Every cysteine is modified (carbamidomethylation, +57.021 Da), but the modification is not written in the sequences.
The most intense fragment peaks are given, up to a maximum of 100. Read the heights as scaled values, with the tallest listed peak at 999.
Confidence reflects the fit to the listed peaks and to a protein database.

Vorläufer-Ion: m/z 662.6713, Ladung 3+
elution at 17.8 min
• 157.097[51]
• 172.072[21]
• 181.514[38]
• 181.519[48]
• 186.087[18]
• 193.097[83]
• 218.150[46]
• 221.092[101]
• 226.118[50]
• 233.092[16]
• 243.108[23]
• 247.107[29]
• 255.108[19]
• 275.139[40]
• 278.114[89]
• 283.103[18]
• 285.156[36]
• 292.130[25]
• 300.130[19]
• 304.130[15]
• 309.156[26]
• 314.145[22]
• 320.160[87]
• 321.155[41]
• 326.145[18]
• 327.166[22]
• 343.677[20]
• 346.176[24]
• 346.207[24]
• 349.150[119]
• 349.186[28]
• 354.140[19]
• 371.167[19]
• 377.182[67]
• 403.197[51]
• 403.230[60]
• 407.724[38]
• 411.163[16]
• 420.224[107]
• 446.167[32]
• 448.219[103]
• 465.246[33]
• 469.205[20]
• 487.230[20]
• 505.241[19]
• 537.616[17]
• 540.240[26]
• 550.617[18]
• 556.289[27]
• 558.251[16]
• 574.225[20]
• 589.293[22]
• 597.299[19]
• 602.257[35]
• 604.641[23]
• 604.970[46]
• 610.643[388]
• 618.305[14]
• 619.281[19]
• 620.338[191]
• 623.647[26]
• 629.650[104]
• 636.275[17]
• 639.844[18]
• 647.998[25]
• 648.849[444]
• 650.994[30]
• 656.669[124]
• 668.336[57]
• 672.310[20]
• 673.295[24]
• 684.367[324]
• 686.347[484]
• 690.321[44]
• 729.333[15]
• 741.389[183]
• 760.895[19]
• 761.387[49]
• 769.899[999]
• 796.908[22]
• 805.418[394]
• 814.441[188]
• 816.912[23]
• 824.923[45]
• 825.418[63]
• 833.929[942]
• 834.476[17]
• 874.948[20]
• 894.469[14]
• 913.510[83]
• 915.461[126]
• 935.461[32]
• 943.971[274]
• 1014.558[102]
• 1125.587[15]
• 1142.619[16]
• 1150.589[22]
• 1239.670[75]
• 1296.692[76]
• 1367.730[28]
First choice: VGYGAGNAGPQTVKPGEGGAAK
Match probability: 0.99
Mods: none
Elemental formula: C85H136N26O29
Calculated monoisotopic mass: 1984.9967 Da
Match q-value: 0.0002
Source protein: Uncharacterized protein (CHLRE_09g390763v5, A8J195)
Observed mass: 1984.992 Da
Stretches of unproven order: G16-E17, G19-A20, A21-K22
Marked peaks: b2+ 157.097, internal GN 172.072, internal NA 186.087, internal GY-CO 193.097, y2+ 218.150, internal GY 221.092, internal PQ 226.118, internal AGN 243.108, internal GYG 278.114, internal YGA 292.130, internal GAGN 300.130, internal PQT-H2O 309.156, internal AGNA 314.145, b3+ 320.160, internal PQT 327.166, y8++ 343.677, y4+ 346.207, internal GYGA 349.150, a4+ 349.186, b4+ 377.182, y5+ 403.230, y9++ 407.724, a5+ 420.224, b5+ 448.219, internal PGEGGA 469.205, b6-H2O+ 487.230, b6+ 505.241, y19+++ 556.289, y7+ 589.293, b7-NH3+ 602.257, y20+++ 610.643, b7+ 619.281, y13++ 620.338, y21+++ 629.650, y14-H2O++ 639.844, y14++ 648.849, parent-H2O+++ 656.669, y8-H2O+ 668.336, b8-H2O+ 672.310, b8-NH3+ 673.295, y15++ 684.367, y8+ 686.347, b8+ 690.321, b9-H2O+ 729.333, y16++ 741.389, y17-H2O++ 760.895, y17-NH3++ 761.387, y17++ 769.899, y18-NH3++ 796.908, y18++ 805.418, y9+ 814.441, y19-H2O++ 824.923, y19-NH3++ 825.418, y19++ 833.929, y10+ 913.510, y20++ 915.461, y21-NH3++ 935.461, y21++ 943.971, y11+ 1014.558, y12-NH3+ 1125.587, y12+ 1142.619, y13+ 1239.670, y14+ 1296.692, y15+ 1367.730

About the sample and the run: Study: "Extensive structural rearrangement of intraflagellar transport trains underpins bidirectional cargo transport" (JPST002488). Species: Chlamydomonas reinhardtii. Experimental condition: strain: CC-4422 (dhc1b-3, mt+); genotype: dhc1b-3 temperature-sensitive dynein-2 heavy chain mutant; material: cilia; treatment: 34 °C for 10 hours, in situ DSSO cross-linking; medium: Tris-acetate-phosphate (TAP); extract: DSSO cross-linked peptides, size exclusion chromatography fraction; fraction: SEC C4. Peptides were generated by digestion with trypsin. Note that the instrument was Orbitrap Eclipse.